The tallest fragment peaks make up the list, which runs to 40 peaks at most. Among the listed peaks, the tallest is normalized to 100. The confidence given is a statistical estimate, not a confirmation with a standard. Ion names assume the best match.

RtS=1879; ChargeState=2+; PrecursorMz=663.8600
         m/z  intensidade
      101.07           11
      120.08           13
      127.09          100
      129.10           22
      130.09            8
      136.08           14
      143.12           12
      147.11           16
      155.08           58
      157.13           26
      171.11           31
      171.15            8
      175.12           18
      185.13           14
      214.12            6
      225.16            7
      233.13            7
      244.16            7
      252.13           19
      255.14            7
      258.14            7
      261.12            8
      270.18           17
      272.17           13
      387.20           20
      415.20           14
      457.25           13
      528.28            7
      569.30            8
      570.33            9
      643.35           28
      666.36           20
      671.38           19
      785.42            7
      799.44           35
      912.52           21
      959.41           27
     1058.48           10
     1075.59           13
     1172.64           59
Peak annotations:
m/z 175.12: y1
m/z 272.17: y2
m/z 457.25: y4
m/z 570.33: y5
m/z 671.38: y6
m/z 799.44: y7
m/z 912.52: y8
m/z 1075.59: y9
m/z 1172.64: y10
m/z 155.08: b2
m/z 252.13: b3
m/z 415.20: b4
m/z 528.28: b5
m/z 255.14: y2-NH3
m/z 127.09: a2
m/z 387.20: a4
m/z 143.12: internal LG-CO
m/z 171.11: internal LG
m/z 233.13: internal PY-CO
m/z 261.12: internal PY
m/z 101.07: immonium Q
m/z 136.08: immonium Y
Likeliest peptide: GPPYIQTLGQPR (prob. 99%)
Molecular formula: C60H95N17O17; Monoisotopic mass: 1325.7092 Da; Cleavages seen: 9 of 11; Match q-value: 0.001; From protein: DNA (cytosine-5-)-methyltransferase (PCOR1329_LOCUS7096, A0ABN9PYX2); Observed mass: 1325.705 Da

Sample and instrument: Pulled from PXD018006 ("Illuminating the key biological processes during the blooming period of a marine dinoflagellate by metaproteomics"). The sample comes from Prorocentrum donghaiense. Conditions of this sample: material: cells (field phytoplankton); setting: coastal sea, dinoflagellate bloom area; extract: tryptic peptides, high-pH reversed-phase fraction. For digestion, trypsin was used. Fragmentation was carried out by HCD, with Q Exactive HF as the instrument.